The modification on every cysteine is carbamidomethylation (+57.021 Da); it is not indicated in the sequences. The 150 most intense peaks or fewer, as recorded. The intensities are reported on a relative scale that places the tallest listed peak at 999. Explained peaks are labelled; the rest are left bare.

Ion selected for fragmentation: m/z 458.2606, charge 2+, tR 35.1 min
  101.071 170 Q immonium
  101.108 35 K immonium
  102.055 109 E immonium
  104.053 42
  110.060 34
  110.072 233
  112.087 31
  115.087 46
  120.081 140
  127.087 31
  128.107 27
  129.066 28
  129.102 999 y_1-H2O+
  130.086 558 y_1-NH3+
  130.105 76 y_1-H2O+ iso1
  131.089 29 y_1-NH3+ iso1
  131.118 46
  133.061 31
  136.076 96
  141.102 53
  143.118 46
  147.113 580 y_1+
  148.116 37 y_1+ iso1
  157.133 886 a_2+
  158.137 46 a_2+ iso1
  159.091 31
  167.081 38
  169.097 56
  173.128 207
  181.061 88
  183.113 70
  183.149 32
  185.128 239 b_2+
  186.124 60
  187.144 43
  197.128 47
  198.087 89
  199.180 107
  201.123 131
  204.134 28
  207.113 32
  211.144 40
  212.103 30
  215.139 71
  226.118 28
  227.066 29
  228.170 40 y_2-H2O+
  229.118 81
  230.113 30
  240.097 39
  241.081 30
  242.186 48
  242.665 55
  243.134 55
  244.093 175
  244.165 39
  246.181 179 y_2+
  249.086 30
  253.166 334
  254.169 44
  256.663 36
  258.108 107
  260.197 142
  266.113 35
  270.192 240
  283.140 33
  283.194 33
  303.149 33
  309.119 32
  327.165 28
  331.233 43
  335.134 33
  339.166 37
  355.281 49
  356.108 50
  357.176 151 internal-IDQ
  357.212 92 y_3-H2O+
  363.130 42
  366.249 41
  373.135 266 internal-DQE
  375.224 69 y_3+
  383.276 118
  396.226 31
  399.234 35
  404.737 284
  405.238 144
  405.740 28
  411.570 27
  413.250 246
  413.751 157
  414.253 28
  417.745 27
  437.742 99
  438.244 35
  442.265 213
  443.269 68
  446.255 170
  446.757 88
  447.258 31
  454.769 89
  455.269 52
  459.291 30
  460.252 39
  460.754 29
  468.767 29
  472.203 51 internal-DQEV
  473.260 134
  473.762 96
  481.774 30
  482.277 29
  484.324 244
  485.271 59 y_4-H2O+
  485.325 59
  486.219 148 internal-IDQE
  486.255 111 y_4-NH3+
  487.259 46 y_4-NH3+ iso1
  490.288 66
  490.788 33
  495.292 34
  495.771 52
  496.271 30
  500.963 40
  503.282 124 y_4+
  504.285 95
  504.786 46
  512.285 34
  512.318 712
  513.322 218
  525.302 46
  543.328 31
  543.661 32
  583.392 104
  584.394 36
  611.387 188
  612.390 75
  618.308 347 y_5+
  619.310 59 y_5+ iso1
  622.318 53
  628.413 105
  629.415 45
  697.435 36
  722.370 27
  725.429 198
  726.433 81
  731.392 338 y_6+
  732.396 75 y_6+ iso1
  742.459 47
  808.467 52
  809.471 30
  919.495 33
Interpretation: ALIDQEVK, 0.99
Molecular formula: C40H70N10O14; Cleavages seen: 6 of 7; Species: Mus musculus; Precursor neutral mass: 914.507 Da

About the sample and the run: Sample source (organism): Mus musculus. Sample conditions: fraction: SAX fraction pH 11. Enzyme: trypsin. Peptides were fragmented with HCD.